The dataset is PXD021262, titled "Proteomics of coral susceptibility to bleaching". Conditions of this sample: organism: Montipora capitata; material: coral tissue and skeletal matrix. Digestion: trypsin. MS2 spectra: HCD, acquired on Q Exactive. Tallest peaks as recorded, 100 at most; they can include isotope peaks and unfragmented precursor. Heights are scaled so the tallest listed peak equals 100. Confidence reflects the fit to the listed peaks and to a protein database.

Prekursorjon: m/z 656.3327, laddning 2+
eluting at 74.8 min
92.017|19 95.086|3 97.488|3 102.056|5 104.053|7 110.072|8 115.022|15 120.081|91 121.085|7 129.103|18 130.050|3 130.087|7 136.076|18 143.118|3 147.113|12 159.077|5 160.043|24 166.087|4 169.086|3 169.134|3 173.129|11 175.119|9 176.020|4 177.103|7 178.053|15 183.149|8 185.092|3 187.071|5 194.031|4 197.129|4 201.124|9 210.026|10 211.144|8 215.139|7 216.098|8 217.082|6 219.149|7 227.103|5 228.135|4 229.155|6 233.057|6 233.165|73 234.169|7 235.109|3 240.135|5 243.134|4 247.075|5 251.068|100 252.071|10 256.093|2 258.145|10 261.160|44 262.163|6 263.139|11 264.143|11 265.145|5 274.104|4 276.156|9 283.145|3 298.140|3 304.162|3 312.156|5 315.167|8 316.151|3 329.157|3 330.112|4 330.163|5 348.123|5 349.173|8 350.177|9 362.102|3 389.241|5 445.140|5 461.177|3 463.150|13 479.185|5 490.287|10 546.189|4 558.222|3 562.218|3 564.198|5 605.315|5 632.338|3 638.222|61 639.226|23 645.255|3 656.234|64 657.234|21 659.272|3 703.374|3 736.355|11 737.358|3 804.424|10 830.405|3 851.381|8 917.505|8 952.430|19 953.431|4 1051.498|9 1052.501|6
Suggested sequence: LFVTDMDTIEK
Match confidence: very strong, 99%
PTMs: none
Formula: C58H94N12O20S
Calculated monoisotopic mass: 1310.6428 Da
Precursor mass error: +6.1 ppm
Matched intensity: 37%
Backbone bonds with an ion: 9 of 10
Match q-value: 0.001
Peptide ends: one end was not made by the enzyme
Order not shown by the fragments: L1-F2
Marked peaks: y(1) 147.113, y(2) 276.156, y(3) 389.241, y(4) 490.287, y(5) 605.315, y(6) 736.355, y(7) 851.381, y(8) 952.430, y(9) 1051.498, b(2) 261.160, y(1)-H2O 129.103, y(1)-NH3 130.087, y(2)-H2O 258.145, a(2) 233.165, internal VTD-H2O 298.140, internal VTD 316.151, internal TDM-H2O 330.112, internal TDM 348.123, internal DMD 362.102, internal TDMD 463.150, imm. E 102.056, imm. M 104.053, imm. F 120.081, imm. F+i 121.085, a(2)+i 234.169, b(2)+i 262.163, y(6)+i 737.358, y(8)+i 953.431, y(9)+i 1052.501